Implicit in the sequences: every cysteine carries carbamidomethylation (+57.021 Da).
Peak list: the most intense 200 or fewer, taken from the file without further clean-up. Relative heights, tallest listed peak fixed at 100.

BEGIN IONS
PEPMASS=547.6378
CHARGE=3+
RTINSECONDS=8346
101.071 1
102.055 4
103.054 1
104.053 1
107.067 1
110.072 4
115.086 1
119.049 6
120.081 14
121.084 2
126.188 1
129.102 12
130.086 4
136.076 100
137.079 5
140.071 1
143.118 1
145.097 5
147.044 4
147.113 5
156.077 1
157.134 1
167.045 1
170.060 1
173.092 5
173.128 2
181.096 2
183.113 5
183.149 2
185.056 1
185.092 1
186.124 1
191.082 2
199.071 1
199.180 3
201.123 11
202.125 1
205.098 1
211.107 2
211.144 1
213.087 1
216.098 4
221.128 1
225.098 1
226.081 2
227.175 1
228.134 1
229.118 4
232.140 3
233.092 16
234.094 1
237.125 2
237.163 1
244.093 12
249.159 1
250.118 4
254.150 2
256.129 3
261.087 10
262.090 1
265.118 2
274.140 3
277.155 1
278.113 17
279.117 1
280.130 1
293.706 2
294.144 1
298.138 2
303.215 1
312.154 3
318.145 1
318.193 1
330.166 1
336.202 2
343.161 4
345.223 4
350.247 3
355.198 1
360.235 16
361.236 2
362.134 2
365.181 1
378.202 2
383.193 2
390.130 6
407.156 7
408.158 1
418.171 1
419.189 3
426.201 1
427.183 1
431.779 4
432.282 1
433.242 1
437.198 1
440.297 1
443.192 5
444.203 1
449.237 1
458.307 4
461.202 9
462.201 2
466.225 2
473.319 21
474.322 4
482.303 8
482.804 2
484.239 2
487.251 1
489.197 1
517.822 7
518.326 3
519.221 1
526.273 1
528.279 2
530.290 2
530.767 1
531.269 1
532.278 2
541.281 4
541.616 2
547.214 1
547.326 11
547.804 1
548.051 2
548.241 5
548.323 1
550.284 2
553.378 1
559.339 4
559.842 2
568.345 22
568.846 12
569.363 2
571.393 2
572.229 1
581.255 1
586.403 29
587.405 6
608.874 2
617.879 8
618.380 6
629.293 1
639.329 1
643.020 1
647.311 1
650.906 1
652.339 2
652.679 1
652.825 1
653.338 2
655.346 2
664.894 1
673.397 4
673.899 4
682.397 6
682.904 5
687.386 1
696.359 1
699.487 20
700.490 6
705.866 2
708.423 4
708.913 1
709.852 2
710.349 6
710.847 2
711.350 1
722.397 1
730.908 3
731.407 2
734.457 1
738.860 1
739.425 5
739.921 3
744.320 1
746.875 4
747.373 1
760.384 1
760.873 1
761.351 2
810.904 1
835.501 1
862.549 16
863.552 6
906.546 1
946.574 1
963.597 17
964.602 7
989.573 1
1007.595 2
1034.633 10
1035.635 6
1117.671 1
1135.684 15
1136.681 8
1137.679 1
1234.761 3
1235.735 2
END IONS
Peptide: YNEVTATYLLLGRK, firm
PTMs: none
Chemical formula: C75H121N19O22
Mass error: -1.1 ppm
Intensity explained: 71%
Protein match: MAP/microtubule affinity-regulating kinase 4 (MARK4, Q96L34)
Neutral mass: 1639.892 Da
Peaks accounted for: 147.11 = y(1), 303.22 = y(2), 360.24 = y(3), 473.32 = y(4), 237.16 = y(4)(2+), 586.40 = y(5), 293.71 = y(5)(2+), 699.49 = y(6), 350.25 = y(6)(2+), 862.55 = y(7), 431.78 = y(7)(2+), 963.60 = y(8), 482.30 = y(8)(2+), 1034.63 = y(9), 517.82 = y(9)(2+), 1135.68 = y(10), 568.35 = y(10)(2+), 1234.76 = y(11), 617.88 = y(11)(2+), 682.40 = y(12)(2+), 739.43 = y(13)(2+), 278.11 = b(2), 407.16 = b(3), 129.10 = y(1)-18, 130.09 = y(1)-17, 946.57 = y(8)-17, 1117.67 = y(10)-18, 559.34 = y(10)-18(2+), 608.87 = y(11)-18(2+), 673.40 = y(12)-18(2+), 730.91 = y(13)-17(2+), 261.09 = b(2)-17, 390.13 = b(3)-17, 489.20 = b(4)-17, 761.35 = b(7)-18, 250.12 = a(2), 145.10 = int. TA-28, 173.09 = int. TA, 173.13 = int. VT-28, 183.11 = int. VT-18, 199.18 = int. LL-28, 201.12 = int. VT, 211.11 = int. EV-18, 216.10 = int. NE-28, 226.08 = int. NE-18, 227.18 = int. LL, 229.12 = int. EV, 237.13 = int. TY-28, 244.09 = int. NE, 249.16 = int. YL-28, 256.13 = int. TAT-18, 265.12 = int. TY, 274.14 = int. TAT, 277.16 = int. YL, 312.15 = int. EVT-18, 330.17 = int. EVT, 343.16 = int. NEV, 378.20 = int. TYL, 440.30 = int. LLGR, 449.24 = int. ATYL, 102.06 = immonium E, 136.08 = immonium Y, 137.08 = immonium Y 13C, 202.13 = int. VT 13C, 262.09 = b(2)-17 13C, 279.12 = b(2) 13C, 361.24 = y(3) 13C, 408.16 = b(3) 13C, 432.28 = y(7)(2+) 13C, 474.32 = y(4) 13C, 482.80 = y(8)(2+) 13C, 518.33 = y(9)(2+) 13C, 559.84 = y(10)-18(2+) 13C, 568.85 = y(10)(2+) 13C, 587.41 = y(5) 13C, 618.38 = y(11)(2+) 13C, 673.90 = y(12)-18(2+) 13C, 682.90 = y(12)(2+) 13C, 700.49 = y(6) 13C, 731.41 = y(13)-17(2+) 13C, 739.92 = y(13)(2+) 13C, 863.55 = y(7) 13C, 964.60 = y(8) 13C, 1035.64 = y(9) 13C, 1136.68 = y(10) 13C, 1137.68 = y(10) 13C2

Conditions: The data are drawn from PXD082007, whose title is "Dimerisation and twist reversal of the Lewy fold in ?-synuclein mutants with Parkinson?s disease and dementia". The sample under study is from Homo sapiens. Sarkosyl-insoluble pellets dissolved in hexafluoroisopropanol, dried, reduced/alkylated in urea, digested with Lys-C then trypsin, desalted on C18/Poros R3 stage tips; label-free LC-MS/MS on Q Exactive Plus Orbitrap. Sample conditions: material: brain; extract: sarkosyl-insoluble fraction; clinical group: Parkinson's disease; method: label-free LC-MS/MS, Q Exactive Plus. enzyme=trypsin. Fragmentation used: HCD.